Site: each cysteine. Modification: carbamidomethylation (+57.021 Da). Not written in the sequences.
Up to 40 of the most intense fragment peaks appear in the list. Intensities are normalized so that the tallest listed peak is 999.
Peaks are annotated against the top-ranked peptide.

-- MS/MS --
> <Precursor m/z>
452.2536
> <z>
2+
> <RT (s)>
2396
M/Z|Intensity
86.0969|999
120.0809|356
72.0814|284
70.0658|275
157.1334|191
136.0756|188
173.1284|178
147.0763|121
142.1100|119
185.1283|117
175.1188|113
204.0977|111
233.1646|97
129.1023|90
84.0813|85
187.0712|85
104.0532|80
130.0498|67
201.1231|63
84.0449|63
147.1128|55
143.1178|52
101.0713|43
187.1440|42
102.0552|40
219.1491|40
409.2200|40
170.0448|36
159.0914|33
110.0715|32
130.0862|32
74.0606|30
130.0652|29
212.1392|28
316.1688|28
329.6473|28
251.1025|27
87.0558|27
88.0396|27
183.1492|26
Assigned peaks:
86.0969,Imm-L/I
72.0814,Imm-V
157.1334,a2
147.0763,y1
185.1283,b2
204.0977,y2
187.0712,y2-NH3
104.0532,Imm-M
130.0498,y1-NH3
84.0449,Imm-Q-NH3
101.0713,Imm-Q
74.0606,Imm-T
316.1688,b3
Call: AIMVATLGQ, probability 95%
Modifications: none
Calculated mass: 902.4895 Da
Intensity explained: 51%
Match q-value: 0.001
Source protein: Ornithine carbamoyltransferase (argI, B6EMS6)
Observed mass: 902.493 Da
Stretches of unproven order: A1-I2, V4-L7

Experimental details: Sample: Aliivibrio salmonicida LFI1238. The study tests whether the fish pathogen Aliivibrio salmonicida LFI1238 can degrade and use chitin despite gene decay in its chitinolytic pathway. Proteomics was done on cultures grown on beta-chitin as the sole carbon source, split into supernatant, cell pellet and substrate-bound fractions, to detect the chitinase and lytic polysaccharide monooxygenases. Conditions of this sample: strain: LFI1238; medium: minimal medium with 1% beta-chitin as sole carbon source; time: mid-exponential phase. Protease: trypsin. Setup: Q Exactive, HCD.